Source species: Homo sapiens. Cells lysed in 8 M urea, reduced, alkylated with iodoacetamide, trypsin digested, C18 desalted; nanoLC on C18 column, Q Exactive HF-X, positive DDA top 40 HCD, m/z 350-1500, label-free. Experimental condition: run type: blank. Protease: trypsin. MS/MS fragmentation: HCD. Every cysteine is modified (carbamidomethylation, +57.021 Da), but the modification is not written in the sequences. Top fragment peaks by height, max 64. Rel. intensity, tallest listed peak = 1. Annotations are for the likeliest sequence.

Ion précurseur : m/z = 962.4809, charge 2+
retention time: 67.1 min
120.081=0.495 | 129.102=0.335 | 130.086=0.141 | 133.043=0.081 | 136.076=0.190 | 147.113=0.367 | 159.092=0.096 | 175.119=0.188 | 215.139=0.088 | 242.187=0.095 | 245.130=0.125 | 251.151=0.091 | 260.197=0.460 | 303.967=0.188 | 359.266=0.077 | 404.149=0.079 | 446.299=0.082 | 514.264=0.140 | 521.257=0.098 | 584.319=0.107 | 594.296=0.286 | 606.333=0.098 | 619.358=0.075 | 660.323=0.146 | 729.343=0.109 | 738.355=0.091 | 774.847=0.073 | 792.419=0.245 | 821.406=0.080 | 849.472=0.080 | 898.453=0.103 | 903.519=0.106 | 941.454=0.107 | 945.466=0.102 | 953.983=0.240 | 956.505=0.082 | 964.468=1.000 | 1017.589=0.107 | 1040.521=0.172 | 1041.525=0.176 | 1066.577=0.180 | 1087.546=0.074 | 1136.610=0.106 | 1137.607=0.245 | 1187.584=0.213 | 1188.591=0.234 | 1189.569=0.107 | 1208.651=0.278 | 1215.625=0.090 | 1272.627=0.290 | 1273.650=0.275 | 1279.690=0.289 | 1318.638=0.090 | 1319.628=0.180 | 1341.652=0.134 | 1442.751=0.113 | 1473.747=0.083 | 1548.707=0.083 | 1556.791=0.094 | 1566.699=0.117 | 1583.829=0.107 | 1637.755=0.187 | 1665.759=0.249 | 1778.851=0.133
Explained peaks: 147.11 y1 +K; 260.20 y2 +L; 359.27 y3 +V; 446.30 y4 +S; 606.33 y5 +C; 584.32 b5; 941.45 b8 +PME; 1040.52 b9 +V; 1187.58 b10 +F; 594.30 b10++; 1318.64 b11 +M; 129.10 y1-H2O; 130.09 y1-NH3; 242.19 y2-H2O; 774.85 b13-NH3++; 215.14 a2; 120.08 imm F; 133.04 imm C(cam); 1041.53 b9 M+1; 1188.59 b10 M+1
Ranked matches:
#1 ELNARPMEVFMCSVLK (confidence 0.99)
Modifications: only the fixed ones
Monoisotopic mass: 1922.9416 Da
Precursor error: +2.9 ppm
Intensity explained: 34%
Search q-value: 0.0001
Protein's organism: Homo sapiens
Precursor neutral mass: 1922.947 Da
Residues the ladder does not order: E1-R5, P6-E8